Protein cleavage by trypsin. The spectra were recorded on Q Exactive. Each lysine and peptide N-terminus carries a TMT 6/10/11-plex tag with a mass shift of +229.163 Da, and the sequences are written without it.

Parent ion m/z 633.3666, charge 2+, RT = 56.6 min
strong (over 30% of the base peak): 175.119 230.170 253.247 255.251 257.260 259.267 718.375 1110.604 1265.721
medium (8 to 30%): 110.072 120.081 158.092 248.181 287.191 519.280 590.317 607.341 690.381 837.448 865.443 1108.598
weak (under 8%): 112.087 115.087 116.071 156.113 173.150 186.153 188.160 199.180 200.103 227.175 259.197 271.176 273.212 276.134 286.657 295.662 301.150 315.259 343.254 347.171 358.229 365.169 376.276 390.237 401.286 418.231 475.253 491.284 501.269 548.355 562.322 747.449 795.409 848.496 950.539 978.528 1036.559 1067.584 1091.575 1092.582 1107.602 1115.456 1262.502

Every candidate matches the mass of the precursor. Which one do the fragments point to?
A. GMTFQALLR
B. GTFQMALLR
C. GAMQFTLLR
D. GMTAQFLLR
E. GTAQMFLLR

GMTAQFLLR, choice D. Ion types: b and y; matched: 9 for A, 5 for B, 6 for C, 12 for D and 7 for E.

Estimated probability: 99%
Peak identities:
112.087 imm. R-NH3
120.081 imm. F
158.092 y1-NH3
175.119 y1
230.170 tag ion
259.197 a1
271.176 y2-NH3
287.191 b1
301.150 internal-TAQ
347.171 internal-AQF
390.237 a2
401.286 y3
418.231 b2
491.284 a3
501.269 b3-H2O
519.280 b3
548.355 y4
562.322 a4
590.317 b4
690.381 a5
718.375 b5
747.449 y6
837.448 a6
848.496 y7
865.443 b6
950.539 a7
978.528 b7
1265.721 p